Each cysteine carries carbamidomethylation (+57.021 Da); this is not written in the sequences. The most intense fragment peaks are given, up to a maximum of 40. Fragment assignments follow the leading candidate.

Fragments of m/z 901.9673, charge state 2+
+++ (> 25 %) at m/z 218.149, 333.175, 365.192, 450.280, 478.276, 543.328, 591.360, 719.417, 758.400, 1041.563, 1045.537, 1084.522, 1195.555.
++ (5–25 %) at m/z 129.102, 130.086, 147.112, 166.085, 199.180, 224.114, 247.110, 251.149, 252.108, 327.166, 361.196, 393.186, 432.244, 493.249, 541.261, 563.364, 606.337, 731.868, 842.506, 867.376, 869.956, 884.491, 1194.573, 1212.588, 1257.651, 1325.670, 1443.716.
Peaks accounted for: 147.11 y(1); 218.15 y(2); 333.18 y(3); 432.24 y(4); 758.40 y(7); 1084.52 y(10); 1212.59 y(11); 1325.67 y(12); 731.87 y(13)^2; 478.28 b(4); 591.36 b(5); 719.42 b(6); 1045.54 b(9); 129.10 y(1)-H2O; 130.09 y(1)-NH3; 1194.57 y(11)-H2O; 1195.56 y(11)-NH3; 199.18 a(2); 450.28 a(4); 563.36 a(5); 224.11 internal-NH-CO; 251.15 internal-HI; 252.11 internal-NH; 327.17 internal-PTQ; 365.19 internal-INH; 493.25 internal-NHIQ; 541.26 internal-PTQVD
Match: IINHIQPNDPTQVDAK
Probability: 90%
Mods: none; Theoretical neutral mass: 1801.9323 Da; Cleavages seen: 9 of 15; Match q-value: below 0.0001; Protein match: ATP synthase F(0) complex subunit 8 (mt-atp8, Q9MIY6); Position in protein: 28-43; Precursor neutral mass: 1801.920 Da

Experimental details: The analysed material came from Danio rerio. Proteomics of whole brain homogenates from zebrafish larvae carrying the gabra1 sa43718 nonsense allele compared with wildtype siblings. Pools of nine brains per genotype with two biological replicates were analysed to find proteins with abnormal expression after loss of gabra1 function. Conditions of this sample: material: whole brain homogenate. enzyme=trypsin. The data come from Q Exactive.